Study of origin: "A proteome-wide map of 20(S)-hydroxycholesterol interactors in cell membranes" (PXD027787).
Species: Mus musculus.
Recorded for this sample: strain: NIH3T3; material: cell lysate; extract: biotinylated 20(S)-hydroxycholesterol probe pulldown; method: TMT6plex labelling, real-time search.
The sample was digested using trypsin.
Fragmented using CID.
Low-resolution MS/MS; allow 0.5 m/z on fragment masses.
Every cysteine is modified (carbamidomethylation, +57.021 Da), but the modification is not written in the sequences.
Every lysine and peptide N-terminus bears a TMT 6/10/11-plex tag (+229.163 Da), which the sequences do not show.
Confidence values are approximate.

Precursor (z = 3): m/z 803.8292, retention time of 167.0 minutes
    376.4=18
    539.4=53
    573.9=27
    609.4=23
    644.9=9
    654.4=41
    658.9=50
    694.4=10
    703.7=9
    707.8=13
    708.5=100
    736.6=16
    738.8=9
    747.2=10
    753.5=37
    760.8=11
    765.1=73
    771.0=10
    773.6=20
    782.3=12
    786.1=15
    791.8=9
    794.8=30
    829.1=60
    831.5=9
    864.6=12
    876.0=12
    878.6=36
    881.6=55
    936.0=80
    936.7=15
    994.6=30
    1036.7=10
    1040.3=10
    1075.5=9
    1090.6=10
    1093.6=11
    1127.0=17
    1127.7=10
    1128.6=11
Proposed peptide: TFTKPLAVVLQVDYK (99%)
Formula: C106[13C]12H192N21[15N]3O28 | Calculated mass: 2408.4652 Da | Share of listed intensity explained: 72% | Bond coverage: 11 of 14 | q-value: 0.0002 | Protein: Transforming growth factor beta receptor type 3 (Tgfbr3, O88393) | Species: Mus musculus | Stretches of unproven order: T3-L6
What each peak is: 376.4 is y1, 539.4 is y2, 573.9 is b6^2+, 609.4 is b7^2+, 644.9 is y13^3+, 654.4 is y3, 658.9 is b8^2+, 708.5 is b9^2+, 753.5 is y4, 765.1 is b10^2+, 829.1 is b11^2+, 864.6 is y5-NH3, 878.6 is b12^2+, 881.6 is y5, 936.0 is b13^2+, 994.6 is y6, 1040.3 is y14^2+, 1093.6 is y7